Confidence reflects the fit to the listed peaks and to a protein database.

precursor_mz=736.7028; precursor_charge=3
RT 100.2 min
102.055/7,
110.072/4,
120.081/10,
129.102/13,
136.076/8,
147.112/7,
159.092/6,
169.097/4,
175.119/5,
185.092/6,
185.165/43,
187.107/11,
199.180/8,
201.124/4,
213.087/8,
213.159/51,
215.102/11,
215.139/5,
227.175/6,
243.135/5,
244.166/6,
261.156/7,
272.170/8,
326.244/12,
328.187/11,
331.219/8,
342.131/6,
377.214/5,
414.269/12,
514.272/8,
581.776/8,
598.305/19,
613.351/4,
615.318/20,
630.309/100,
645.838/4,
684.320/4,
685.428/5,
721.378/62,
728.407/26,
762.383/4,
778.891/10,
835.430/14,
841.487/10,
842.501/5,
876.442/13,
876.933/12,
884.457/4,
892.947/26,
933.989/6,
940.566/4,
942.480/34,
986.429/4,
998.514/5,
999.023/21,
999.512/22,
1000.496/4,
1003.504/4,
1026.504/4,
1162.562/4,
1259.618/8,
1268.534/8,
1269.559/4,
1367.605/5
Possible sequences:
  DPETYEKFEEVILTHTTR (confidence 0.99)
Share of listed intensity explained: 23%
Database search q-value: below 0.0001
Observed mass: 2207.087 Da
What each peak is:
728.407  y6
615.318  y5
598.305  y5-NH3
326.244  int(VIL)
841.487  y7
120.081  immonium F
1268.534  b10
514.272  y4
136.076  immonium Y
213.087  b2
102.055  immonium E
933.989  y15^2
185.092  a2
342.131  b3
1367.605  b11
998.514  y16^2
175.119  y1
377.214  y3
940.566  y8
110.072  immonium H

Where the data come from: Proteolytic enzyme: trypsin. Instrument: Orbitrap Exploris 480; fragmentation: HCD.